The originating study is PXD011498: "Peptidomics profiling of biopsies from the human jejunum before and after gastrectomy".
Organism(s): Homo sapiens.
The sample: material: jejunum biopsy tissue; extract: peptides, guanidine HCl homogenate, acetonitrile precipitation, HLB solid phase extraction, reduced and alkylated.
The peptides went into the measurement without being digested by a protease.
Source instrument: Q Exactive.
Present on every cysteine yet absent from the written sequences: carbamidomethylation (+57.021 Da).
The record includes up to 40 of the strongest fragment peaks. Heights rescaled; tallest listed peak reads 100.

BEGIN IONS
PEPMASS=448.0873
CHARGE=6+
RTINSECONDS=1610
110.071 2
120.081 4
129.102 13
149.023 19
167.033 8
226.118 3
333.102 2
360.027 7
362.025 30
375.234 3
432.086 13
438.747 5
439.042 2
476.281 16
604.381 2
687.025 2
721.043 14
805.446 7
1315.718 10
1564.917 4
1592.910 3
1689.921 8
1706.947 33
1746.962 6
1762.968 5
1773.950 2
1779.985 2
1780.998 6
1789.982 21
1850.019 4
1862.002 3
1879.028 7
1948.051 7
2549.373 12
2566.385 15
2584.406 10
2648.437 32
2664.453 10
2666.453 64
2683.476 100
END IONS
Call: VQRLTYRRRLSYNTASNKTRLS (prob. 0.90)
Mods: none | Elemental formula: C114H195N41O34 | Calculated mass: 2682.4790 Da | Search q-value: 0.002 | Protein: Large ribosomal subunit protein eL34 (RPL34, P49207) | Location: 2-23 | Precursor neutral mass: 2682.480 Da | Stretches of unproven order: Q2-Y12, S16-N17, R20-S22
Interpreted peaks: parent at 2683.476, b13 at 1706.947, b14-H2O at 1789.982, y4 at 476.281, y21-H2O at 2566.385, y21 at 2584.406, b13-NH3 at 1689.921, y7 at 805.446, b15 at 1879.028, b16-H2O at 1948.051, y8^2+ at 438.747, a12 at 1564.917, b12 at 1592.910, y3 at 375.234, b15-NH3 at 1862.002, y5 at 604.381